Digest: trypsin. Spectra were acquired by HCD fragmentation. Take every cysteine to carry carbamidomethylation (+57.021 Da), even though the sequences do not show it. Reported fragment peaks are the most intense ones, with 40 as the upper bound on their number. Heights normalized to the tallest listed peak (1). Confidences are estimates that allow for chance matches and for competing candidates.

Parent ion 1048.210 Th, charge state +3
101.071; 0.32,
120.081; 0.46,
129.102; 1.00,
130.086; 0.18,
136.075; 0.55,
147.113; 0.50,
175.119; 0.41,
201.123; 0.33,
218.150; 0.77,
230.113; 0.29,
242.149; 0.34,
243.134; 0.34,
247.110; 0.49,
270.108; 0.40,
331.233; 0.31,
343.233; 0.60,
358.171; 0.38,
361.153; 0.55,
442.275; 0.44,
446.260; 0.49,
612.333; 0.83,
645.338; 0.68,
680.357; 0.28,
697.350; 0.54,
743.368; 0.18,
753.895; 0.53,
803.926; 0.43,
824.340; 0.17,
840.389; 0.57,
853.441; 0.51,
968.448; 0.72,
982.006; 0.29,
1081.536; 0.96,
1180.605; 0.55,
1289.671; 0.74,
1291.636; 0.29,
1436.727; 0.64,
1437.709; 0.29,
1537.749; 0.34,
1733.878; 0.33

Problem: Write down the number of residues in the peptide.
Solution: Number of residues: 29.

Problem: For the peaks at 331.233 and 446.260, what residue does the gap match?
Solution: Observed difference: 115.027. Matching residue: aspartate (D). Residue mass: 115.027.

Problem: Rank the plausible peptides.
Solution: KTLPGDPGSPTDVQLVTQQVIQCAYDIAK
Reliability: firm

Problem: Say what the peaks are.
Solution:
immonium Q	101.071
y1-H2O	129.102
y1-NH3	130.086
immonium Y	136.075
y1	147.113
y2-NH3	201.123
y2	218.150
TQ internal	230.113
QL internal	242.149
PGD internal	270.108
y3	331.233
b3	343.233
TQQ internal	358.171
y4	446.260
b6	612.333
y6	680.357
b14^2+	697.350
b15^2+	753.895
y7	840.389
b9	853.441
y8	968.448
b19^2+	982.006
y9	1081.536
y10	1180.605
y11-NH3	1291.636
y12	1436.727
y13	1537.749

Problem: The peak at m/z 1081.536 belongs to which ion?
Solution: The peak at m/z 1081.536 comes from y9, that is, the last 9 residues (IQCAYDIAK), charge 1+.

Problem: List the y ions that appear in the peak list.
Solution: y1, y2, y3, y4, y6, y7, y8, y9, y10, y12 and y13.

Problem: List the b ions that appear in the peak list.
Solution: b3, b6, b9, b14, b15 and b19.